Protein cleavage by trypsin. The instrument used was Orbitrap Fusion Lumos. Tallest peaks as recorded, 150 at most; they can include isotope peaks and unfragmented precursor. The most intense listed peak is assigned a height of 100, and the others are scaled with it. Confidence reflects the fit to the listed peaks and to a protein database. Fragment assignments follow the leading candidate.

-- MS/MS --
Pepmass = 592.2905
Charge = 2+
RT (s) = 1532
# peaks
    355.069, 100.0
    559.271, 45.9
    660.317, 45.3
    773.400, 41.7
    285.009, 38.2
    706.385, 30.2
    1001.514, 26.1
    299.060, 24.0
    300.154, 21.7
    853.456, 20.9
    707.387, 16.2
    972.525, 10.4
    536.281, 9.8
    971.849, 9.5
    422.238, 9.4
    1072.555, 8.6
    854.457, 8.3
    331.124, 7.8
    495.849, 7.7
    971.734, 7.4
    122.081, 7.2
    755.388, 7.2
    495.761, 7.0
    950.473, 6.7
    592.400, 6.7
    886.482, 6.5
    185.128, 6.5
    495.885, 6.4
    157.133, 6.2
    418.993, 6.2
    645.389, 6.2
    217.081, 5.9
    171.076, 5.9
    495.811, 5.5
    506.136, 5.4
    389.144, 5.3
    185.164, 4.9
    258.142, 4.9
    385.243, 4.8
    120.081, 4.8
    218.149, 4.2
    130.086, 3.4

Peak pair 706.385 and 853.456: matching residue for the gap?
Peak-to-peak difference 147.071; matches phenylalanine (F), residue mass 147.068.

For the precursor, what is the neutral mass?
The neutral mass is 1182.566 Da, from (m/z − 1.00728) × 2.

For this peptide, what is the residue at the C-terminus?
Lysine, written K.

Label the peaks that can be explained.
422.24 → y3 +FQK
536.28 → y4 +N
706.39 → y6 +GI
853.46 → y7 +F
217.08 → b2 +TD
331.12 → b3 +N
130.09 → y1-NH3
258.14 → y2-NH3
950.47 → y8-NH3
120.08 → F immonium
707.39 → y6+i
854.46 → y7+i

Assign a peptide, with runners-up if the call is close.
TDNFGINFQK
Match confidence: confident, 99%

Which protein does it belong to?
Peptidase M14 like family protein (SS50377_11289, V6LYA1), residues 466 to 475.

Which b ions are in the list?
b2 and b3.